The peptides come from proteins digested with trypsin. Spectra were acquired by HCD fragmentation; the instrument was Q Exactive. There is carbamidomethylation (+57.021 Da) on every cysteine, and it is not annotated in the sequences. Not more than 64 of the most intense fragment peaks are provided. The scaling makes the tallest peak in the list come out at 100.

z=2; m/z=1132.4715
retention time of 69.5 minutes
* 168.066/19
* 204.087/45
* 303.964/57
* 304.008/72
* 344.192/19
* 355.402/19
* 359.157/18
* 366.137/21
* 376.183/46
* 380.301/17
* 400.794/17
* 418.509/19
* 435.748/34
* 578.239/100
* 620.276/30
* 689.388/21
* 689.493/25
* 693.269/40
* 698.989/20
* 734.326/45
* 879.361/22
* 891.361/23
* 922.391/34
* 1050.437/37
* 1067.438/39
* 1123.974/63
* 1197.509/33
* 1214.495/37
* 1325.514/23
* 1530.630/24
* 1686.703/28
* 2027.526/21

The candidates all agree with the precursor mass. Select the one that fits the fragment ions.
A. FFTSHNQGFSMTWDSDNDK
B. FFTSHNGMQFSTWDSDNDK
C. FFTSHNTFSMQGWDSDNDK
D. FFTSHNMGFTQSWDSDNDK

It's B: FFTSHNGMQFSTWDSDNDK.

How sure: 99%
Peak labels: 376.183 is y(3) | 578.239 is y(5) | 693.269 is y(6) | 879.361 is y(7) | 1067.438 is y(9) | 1214.495 is y(10) | 1530.630 is y(13) | 891.361 is y(15)++ | 620.276 is b(5) | 734.326 is b(6) | 922.391 is b(8) | 1050.437 is b(9) | 1197.509 is b(10) | 1686.703 is b(14) | 359.157 is y(3)-NH3 | 1325.514 is y(11)-NH3 | 1123.974 is prec-NH3++